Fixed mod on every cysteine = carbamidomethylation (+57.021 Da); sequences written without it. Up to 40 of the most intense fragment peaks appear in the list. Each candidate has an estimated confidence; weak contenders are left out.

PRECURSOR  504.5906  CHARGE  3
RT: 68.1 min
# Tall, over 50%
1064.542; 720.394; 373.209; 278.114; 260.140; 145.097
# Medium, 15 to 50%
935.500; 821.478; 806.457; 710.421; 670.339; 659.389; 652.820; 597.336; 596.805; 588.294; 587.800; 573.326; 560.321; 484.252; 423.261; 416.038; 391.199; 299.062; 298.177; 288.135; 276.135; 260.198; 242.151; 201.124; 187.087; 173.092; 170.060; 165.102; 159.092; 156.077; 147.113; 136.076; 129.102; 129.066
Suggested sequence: TAFQEEFVHYLK
Certainty: 0.99
Competing matches: none close
PTMs: none
Formula: C72H102N16O20
Calculated mass: 1510.7456 Da
Stretches of unproven order: T1-A2
Annotated peaks: 129.10 -> y1-H2O; 136.08 -> imm Y; 145.10 -> a2; 147.11 -> y1; 173.09 -> b2; 260.20 -> y2; 423.26 -> y3; 560.32 -> y4; 587.80 -> y9-H2O++; 588.29 -> y9-NH3++; 596.81 -> y9++; 659.39 -> y5; 670.34 -> y10++; 806.46 -> y6; 935.50 -> y7; 1064.54 -> y8

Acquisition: Species of origin: Cricetulus griseus. Digestion protease: trypsin. Spectra were recorded on Orbitrap Eclipse using HCD fragmentation.